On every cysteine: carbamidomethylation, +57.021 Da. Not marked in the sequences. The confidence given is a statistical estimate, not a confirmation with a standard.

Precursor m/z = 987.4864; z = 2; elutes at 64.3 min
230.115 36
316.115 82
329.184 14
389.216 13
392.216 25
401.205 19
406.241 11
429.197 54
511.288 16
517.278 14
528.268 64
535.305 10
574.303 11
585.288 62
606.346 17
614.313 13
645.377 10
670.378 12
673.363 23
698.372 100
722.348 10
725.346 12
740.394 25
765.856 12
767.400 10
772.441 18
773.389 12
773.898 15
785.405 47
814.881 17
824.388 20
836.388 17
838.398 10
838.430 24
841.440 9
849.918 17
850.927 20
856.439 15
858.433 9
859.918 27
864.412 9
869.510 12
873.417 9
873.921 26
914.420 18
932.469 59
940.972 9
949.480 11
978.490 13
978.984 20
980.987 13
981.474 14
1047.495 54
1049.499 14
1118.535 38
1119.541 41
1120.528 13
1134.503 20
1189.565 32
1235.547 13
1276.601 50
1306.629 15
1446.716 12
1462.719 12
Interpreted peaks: 535.305 (y5), 606.346 (y6), 932.469 (y9), 1047.495 (y10), 1118.535 (y11), 1189.565 (y12), 1276.601 (y13), 1446.716 (y15), 773.389 (y16^2), 316.115 (b3), 429.197 (b4), 528.268 (b5), 585.288 (b6), 698.372 (b7), 785.405 (b8), 856.439 (b9), 767.400 (b8-H2O), 838.430 (b9-H2O), 401.205 (a4), 670.378 (a7), 978.490 (p-H2O^2), 978.984 (p-NH3^2), 230.115 (internal-SAA), 329.184 (internal-GLSA), 1119.541 (y11 M+1)
Suggested sequence: DAEIVGLSAADPNDATSSLK
How sure: 0.99
Mods: none
Formula: C82H136N22O34
Precursor error: -0.3 ppm
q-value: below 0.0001

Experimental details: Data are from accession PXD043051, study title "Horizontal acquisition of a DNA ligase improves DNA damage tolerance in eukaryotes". Biological source: Adineta vaga. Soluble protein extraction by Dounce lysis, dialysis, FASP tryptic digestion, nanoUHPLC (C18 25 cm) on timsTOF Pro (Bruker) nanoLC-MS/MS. Experimental condition: material: whole animal soluble protein extract. The protease used was trypsin. The instrument in this experiment was timsTOF Pro.